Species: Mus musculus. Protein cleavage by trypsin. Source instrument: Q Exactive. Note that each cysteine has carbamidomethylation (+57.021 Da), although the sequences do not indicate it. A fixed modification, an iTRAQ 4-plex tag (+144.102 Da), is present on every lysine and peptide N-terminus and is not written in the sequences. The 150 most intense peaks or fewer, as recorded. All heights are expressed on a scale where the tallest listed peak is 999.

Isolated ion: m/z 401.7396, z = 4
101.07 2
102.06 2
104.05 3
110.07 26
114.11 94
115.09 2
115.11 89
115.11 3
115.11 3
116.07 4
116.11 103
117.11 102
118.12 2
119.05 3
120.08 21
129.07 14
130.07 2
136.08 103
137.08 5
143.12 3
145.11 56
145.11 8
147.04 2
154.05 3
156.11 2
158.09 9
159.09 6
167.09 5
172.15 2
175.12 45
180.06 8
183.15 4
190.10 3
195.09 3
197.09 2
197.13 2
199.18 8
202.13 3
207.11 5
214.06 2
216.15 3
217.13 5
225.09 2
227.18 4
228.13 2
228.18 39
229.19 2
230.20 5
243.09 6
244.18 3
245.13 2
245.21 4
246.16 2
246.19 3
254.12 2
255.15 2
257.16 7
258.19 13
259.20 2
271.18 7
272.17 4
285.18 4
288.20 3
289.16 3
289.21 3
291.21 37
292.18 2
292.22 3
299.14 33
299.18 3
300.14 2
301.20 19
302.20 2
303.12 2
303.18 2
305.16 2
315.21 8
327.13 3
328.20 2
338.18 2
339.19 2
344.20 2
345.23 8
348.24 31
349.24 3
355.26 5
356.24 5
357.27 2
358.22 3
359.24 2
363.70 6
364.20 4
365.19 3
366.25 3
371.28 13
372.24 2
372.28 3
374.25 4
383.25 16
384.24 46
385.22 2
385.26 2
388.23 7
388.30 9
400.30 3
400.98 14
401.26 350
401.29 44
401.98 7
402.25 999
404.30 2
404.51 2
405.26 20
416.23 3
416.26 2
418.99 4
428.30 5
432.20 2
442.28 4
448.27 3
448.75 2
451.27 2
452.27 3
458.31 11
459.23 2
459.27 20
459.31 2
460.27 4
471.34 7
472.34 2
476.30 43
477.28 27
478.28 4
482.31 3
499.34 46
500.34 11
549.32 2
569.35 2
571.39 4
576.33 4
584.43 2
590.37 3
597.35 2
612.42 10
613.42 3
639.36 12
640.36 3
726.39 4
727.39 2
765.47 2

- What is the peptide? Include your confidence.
  TLTHEIGHILGLR (high)

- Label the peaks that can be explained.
  102.06 [immonium E]; 110.07 [immonium H]; 114.11 [reporter ion]; 115.11 [reporter ion]; 115.11 [reporter ion]; 115.11 [reporter ion]; 116.11 [reporter ion]; 117.11 [reporter ion]; 118.12 [reporter ion iso1]; 145.11 [whole tag]; 158.09 [y1-NH3]; 175.12 [y1]; 246.16 [b1]; 271.18 [y2-NH3]; 288.20 [y2]; 299.18 [b4++]; 328.20 [y3-NH3]; 345.23 [y3]; 359.24 [b2]; 363.70 [b5++]; 364.20 [b5++ iso1]; 442.28 [b3-H2O]; 448.75 [b7++]; 458.31 [y4]; 477.28 [b12+++]; 569.35 [a4]; 571.39 [y5]; 597.35 [b4]; 726.39 [b5]; 727.39 [b5 iso1]; 765.47 [y7]

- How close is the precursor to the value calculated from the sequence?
  The calculated m/z comes out at 401.7405, for an error of -2.2 ppm.

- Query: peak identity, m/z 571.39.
  The peak at m/z 571.39 is the ion y5, which here means the last 5 residues (ILGLR), charge 1+.

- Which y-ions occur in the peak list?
  y1, y2, y3, y4, y5 and y7.

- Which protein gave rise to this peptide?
  Archaemetzincin-2 (Amz2, Q400C8), residues 251 to 263.